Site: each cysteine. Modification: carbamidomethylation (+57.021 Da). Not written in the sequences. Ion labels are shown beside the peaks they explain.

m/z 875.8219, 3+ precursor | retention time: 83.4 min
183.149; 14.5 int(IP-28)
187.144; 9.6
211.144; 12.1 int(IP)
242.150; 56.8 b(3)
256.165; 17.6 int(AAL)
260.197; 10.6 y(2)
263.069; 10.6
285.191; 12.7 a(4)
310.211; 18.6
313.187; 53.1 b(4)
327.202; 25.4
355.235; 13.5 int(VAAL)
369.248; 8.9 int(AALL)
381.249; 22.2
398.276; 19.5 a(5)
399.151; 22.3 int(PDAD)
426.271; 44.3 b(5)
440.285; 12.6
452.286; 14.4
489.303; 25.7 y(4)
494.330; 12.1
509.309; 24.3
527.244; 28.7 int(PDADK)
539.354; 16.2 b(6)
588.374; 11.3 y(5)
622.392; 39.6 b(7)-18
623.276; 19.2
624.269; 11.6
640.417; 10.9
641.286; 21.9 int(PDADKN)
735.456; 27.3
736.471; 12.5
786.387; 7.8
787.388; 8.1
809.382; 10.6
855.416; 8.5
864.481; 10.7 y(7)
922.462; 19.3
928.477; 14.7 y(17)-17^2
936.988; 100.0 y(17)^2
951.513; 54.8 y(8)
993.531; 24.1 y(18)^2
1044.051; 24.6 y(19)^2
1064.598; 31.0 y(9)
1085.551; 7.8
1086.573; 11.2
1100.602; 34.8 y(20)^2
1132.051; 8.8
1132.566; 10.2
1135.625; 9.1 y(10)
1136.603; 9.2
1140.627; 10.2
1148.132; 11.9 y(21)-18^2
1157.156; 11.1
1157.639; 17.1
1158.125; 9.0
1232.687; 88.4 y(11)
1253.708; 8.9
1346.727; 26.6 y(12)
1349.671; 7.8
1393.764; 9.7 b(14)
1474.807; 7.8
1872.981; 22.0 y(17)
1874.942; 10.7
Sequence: AVAALLTIPDADKNPALSEFVTQIK, probability 0.99
Modified residues: none | Theoretical neutral mass: 2624.4425 Da | Precursor mass error: +0.5 ppm | Bond coverage: 15 of 24 | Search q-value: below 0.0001 | Precursor neutral mass: 2624.444 Da

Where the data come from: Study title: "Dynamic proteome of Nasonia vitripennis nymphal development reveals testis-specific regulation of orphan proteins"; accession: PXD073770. The sample derives from Nasonia vitripennis. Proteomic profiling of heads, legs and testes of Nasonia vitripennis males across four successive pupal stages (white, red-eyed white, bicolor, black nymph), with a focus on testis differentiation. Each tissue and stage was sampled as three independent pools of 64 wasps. Cleavage enzyme: trypsin. Analysis was carried out on Q Exactive HF.